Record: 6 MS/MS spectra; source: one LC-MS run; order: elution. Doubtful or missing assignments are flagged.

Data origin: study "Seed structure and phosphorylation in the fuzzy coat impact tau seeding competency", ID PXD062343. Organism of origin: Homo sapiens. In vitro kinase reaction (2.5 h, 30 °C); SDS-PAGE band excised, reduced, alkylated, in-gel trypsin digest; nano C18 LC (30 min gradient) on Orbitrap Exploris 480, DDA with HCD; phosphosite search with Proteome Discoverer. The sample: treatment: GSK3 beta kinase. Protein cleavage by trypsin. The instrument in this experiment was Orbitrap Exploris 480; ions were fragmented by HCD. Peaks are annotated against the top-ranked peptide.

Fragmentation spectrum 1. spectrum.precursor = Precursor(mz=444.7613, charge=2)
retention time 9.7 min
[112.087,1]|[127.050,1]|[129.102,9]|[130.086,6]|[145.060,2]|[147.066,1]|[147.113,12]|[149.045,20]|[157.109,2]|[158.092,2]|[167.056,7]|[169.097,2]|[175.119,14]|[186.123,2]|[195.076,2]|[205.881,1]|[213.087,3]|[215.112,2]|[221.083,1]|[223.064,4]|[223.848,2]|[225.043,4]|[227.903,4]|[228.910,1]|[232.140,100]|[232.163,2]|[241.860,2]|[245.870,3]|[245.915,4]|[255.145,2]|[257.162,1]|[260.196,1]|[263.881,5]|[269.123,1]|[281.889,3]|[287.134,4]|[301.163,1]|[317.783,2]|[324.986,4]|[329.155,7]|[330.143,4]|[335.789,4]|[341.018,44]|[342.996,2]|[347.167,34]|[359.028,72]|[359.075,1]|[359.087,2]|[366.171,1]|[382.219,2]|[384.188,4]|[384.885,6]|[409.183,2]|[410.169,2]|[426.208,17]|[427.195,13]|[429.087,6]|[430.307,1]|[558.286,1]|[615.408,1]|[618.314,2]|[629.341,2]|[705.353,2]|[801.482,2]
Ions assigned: y1 +K 147.11 | y2 +I 260.20 | y4 +VA 430.31 | y7 +GEK(cam) 801.48 | b2 +SG 145.06 | b5 +EK(cam)V 558.29 | y1-H2O 129.10 | y1-NH3 130.09 | b2-H2O 127.05
Sequences that fit:
  SGEK(cam)VAIK, 30%
  SGE(cam)KVAIK, 10%
  something else, 60%
The peaks do not settle the modification site.

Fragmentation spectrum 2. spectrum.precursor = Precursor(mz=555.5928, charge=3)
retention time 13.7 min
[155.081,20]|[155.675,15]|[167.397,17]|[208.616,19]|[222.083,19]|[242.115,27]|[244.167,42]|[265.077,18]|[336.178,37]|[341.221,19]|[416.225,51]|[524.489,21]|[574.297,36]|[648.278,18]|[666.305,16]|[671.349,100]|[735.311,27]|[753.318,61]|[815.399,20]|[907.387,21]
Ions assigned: y4 416.23 | y4^2 208.62 | y6 +GT 574.30 | y7 +P 671.35 | y7^2 336.18 | y9 +GS 815.40 | b7 753.32 | b9 +PG 907.39 | b6-H2O 648.28 | b7-H2O 735.31 | internal PG 155.08 | internal SPG 242.12
Sequences that fit:
  DRSGYSSPGSPGTPGSR, 90%
PTMs: none | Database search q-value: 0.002

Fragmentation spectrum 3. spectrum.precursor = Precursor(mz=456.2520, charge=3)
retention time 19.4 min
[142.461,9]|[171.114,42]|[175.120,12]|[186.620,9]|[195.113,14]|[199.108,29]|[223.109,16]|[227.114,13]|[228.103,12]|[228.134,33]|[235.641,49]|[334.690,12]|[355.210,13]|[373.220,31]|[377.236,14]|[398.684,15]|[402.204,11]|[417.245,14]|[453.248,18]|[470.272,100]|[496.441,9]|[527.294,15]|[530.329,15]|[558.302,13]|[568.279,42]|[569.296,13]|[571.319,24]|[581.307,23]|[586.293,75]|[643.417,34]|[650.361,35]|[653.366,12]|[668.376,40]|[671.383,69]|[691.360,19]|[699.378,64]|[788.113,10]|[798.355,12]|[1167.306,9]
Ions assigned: y1 +R 175.12 | y3 +PT 373.22 | y4 +P 470.27 | y4^2 235.64 | y5 +T 571.32 | y6 +P 668.38 | y6^2 334.69 | b3 +(cam)-SRT 402.20 | b5 +PS 586.29 | b6 +L 699.38 | y3-H2O 355.21 | y4-NH3 453.25 | y6-H2O 650.36 | b5-H2O 568.28 | a5 558.30 | a6 671.38 | internal TP-CO 171.11 | internal PP 195.11 | internal TP 199.11
Sequences that fit:
  (cam)-SRTPSLPTPPTR, 70%
  something else, 30%

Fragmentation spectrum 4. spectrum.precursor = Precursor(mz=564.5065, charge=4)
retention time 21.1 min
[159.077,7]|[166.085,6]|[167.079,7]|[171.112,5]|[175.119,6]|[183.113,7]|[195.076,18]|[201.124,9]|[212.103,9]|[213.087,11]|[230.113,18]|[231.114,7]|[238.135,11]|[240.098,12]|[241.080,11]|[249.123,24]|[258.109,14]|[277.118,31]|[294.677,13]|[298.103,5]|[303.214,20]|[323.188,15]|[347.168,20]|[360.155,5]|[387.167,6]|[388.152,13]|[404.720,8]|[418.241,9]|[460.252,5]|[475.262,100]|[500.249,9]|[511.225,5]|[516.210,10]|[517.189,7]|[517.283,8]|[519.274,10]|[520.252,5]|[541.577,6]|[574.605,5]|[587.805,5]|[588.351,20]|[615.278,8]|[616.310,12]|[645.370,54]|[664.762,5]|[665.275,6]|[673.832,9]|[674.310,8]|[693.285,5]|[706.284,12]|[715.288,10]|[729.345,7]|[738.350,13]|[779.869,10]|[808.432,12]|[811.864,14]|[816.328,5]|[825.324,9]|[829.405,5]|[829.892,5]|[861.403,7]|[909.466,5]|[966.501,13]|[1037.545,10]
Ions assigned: y2 +RK 303.21 | y3 +D 418.24 | y4 +G 475.26 | y4^2 238.14 | y5 +L 588.35 | y5^2 294.68 | y6 +G 645.37 | y6^2 323.19 | y7 +Y 808.43 | y7^2 404.72 | y9 +GT 966.50 | y10 +A 1037.55 | y10^2 519.27 | y11^2 +H(cam) 616.31 | y12^2 +D 673.83 | y13^2 +E 738.35 | y14^2 +M(ox) 811.86 | y14^3 541.58 | y15^2 +V 861.40 | y15^3 574.61 | b2 +QE 258.11 | y13-H2O^2 729.35 | y14-CH4SO^2 779.87 | y15-CH4SO^2 829.41 | b2-H2O 240.10 | b2-NH3 241.08 | b3-H2O 387.17 | b3-NH3 388.15 | b4-H2O 516.21 | b4-NH3 517.19 | b5-H2O 615.28 | b11-H2O^2 664.76 | b12-H2O^2 715.29 | b14-H2O^2 825.32 | a2 230.11 | internal GT 159.08 | internal GL 171.11 | internal EF-CO 249.12 | internal EF 277.12
Sequences that fit:
  QEFEVM(ox)EDH(cam)AGTYGLGDRK, 35%
  QEFEVM(ox)ED(cam)HAGTYGLGDRK, 35%
  something else, 30%
The peaks do not settle the modification site.

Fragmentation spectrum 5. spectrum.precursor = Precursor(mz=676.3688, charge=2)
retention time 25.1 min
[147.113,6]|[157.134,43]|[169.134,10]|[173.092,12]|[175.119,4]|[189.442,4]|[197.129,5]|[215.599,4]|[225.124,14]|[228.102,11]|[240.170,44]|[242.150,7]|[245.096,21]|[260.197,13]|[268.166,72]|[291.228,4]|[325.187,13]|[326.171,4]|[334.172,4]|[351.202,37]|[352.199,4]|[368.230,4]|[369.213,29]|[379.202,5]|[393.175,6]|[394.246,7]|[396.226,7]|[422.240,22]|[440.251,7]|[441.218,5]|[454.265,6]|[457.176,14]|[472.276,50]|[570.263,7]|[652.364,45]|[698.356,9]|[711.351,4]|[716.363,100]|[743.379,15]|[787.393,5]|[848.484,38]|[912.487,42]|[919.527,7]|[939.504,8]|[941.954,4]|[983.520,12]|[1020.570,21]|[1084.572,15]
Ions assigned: y1 +K 147.11 | y2 +L 260.20 | y4 +PD 472.28 | y6 +PM(ox) 716.36 | y8 +PV 912.49 | y9 +A 983.52 | y10 +T 1084.57 | b2 +(+26)-LQ 268.17 | b3 +T 369.21 | b4 +A 440.25 | y4-H2O 454.27 | y6-CH4SO 652.36 | y6-H2O 698.36 | y8-CH4SO 848.48 | y9-CH4SO 919.53 | y10-CH4SO 1020.57 | b3-H2O 351.20 | b4-H2O 422.24 | a2 240.17 | internal PV-CO 169.13 | internal TA 173.09 | internal PV 197.13 | internal PM(ox) 245.10 | internal PDL 326.17 | internal PVPM(ox) 441.22 | internal PM(ox)PD 457.18 | internal PM(ox)PDL 570.26
Sequences that fit:
  (+26)-LQTAPVPM(ox)PDLK, 80%
  (+26)-LQTAPVP(ox)MPDLK, 10%
The peaks do not settle the modification site.

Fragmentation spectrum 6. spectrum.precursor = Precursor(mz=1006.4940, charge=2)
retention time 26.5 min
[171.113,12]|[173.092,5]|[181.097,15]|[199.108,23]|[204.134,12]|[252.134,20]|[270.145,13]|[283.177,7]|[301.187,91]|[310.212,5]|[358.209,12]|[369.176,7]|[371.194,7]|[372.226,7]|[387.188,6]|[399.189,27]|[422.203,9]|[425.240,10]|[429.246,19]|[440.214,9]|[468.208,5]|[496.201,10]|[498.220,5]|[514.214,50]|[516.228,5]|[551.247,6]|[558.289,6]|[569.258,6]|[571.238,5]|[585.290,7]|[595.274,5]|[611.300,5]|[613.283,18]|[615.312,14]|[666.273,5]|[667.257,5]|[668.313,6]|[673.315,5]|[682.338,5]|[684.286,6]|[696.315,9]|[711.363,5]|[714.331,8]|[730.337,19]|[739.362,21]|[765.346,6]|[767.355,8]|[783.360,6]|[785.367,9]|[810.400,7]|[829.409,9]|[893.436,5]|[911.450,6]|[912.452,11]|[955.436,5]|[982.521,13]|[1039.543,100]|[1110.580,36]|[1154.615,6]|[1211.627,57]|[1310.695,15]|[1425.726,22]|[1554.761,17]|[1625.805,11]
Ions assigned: y2 +GK 204.13 | y3 +P 301.19 | y4 +A 372.23 | y5 +G 429.25 | y6 +E(cam) 615.31 | y7 +D 730.34 | y8 +V 829.41 | y10 +PL 1039.54 | y11 +A 1110.58 | y12 +T 1211.63 | y13 +V 1310.70 | y14 +D 1425.73 | y15 +E 1554.76 | y16 +A 1625.81 | y18^2 +PT 912.45 | b4 387.19 | y3-H2O 283.18 | b4-H2O 369.18 | b5-H2O 440.21 | b6-H2O 569.26 | b7-H2O 684.29 | b8-H2O 783.36 | b10-H2O 955.44 | internal TP-CO 171.11 | internal TA 173.09 | internal TP-H2O 181.10 | internal TP 199.11 | internal PTA-H2O 252.13 | internal PTA 270.15 | internal PLV 310.21 | internal TPTA 371.19 | internal PTAE 399.19 | internal PLVD 425.24 | internal PTAED 514.21 | internal PLVDE(cam) 611.30 | internal PTAEDV 613.28
Sequences that fit:
  STPTAEDVTAPLVDE(cam)GAPGK, 45%
  STPTAEDVTAPLVD(cam)EGAPGK, 30%
  something else, 25%
The peaks do not settle the modification site.